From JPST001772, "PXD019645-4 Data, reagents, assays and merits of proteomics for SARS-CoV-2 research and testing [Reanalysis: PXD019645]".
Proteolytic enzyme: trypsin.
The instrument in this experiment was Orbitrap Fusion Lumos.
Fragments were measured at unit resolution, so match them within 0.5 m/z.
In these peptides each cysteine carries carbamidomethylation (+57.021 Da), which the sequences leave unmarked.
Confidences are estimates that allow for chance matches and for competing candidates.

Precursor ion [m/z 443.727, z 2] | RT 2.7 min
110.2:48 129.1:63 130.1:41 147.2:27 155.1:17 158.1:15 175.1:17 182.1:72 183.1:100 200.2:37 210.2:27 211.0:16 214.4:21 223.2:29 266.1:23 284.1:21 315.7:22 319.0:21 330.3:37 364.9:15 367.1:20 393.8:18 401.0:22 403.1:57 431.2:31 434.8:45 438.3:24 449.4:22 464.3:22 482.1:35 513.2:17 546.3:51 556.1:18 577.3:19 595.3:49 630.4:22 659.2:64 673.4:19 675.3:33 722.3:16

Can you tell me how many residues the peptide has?
7 residues long.

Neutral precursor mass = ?
Neutral mass: 885.439 Da; formula: (m/z − 1.00728) × 2.

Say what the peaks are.
ion	m/z
y5	659.2
y1-H2O	129.1
y4	546.3
imm(H)	110.2
prec-H2O++	434.8
y5++	330.3
a2	200.2
y3	431.2
y1	147.2
b2-H2O	210.2
b4-H2O	438.3
y2-H2O	266.1
y2	284.1
b6-H2O	722.3

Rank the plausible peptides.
{"QVLDM[+15.9949]HK": "almost certain, 99%"}

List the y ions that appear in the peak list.
y1, y2, y3, y4 and y5.

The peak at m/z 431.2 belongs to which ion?
The signal at m/z 431.2 corresponds to y3, namely the last 3 residues (MHK), charge 1+.

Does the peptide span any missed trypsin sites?
Count: 0.